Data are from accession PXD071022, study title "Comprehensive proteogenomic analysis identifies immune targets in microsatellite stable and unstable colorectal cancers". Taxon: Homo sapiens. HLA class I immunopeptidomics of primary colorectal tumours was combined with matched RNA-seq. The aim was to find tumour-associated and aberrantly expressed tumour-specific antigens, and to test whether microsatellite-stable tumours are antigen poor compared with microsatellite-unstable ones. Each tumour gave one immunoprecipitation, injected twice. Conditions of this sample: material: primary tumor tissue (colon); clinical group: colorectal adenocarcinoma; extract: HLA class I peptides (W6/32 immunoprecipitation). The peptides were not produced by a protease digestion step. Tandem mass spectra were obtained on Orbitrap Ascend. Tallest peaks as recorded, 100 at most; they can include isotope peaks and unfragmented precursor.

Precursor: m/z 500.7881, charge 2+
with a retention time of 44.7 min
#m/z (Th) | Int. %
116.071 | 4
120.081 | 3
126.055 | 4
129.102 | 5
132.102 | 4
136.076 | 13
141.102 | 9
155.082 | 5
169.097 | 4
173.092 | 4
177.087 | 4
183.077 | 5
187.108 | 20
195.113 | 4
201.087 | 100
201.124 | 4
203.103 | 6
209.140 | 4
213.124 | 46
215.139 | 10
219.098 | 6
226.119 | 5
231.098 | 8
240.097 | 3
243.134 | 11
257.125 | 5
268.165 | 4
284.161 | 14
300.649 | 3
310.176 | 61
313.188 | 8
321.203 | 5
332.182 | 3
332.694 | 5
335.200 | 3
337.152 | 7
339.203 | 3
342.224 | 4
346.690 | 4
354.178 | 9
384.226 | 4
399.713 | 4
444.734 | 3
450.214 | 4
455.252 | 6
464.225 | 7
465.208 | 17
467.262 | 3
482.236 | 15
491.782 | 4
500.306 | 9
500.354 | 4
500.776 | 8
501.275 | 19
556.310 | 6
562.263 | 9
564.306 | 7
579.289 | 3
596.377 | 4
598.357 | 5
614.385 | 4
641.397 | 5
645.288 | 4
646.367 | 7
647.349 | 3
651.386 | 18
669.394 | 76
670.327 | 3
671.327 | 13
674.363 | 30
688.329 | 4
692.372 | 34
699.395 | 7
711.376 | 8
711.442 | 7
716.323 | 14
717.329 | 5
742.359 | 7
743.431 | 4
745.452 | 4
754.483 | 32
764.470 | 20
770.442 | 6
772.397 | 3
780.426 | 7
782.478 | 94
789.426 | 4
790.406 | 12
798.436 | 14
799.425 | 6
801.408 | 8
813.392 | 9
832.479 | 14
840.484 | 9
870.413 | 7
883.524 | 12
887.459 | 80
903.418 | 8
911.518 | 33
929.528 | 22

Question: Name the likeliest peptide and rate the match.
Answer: APSKATLIEA
Probability: 99%
Competing matches: none

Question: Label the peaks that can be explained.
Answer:
y2-H2O 201.09
b8 782.48
b7 669.39
b9 911.52
a8 754.48
y9 929.53
b8-H2O 764.47
b7-H2O 651.39
y8 832.48
a9 883.52
a2 141.10
int(PSK) 313.19
b6 556.31
y2 219.10
a7 641.40
int(PSKATL) 598.36
y7 745.45
b2 169.10
parent-H2O++ 491.78
b4 384.23
b7++ 335.20
y3 332.18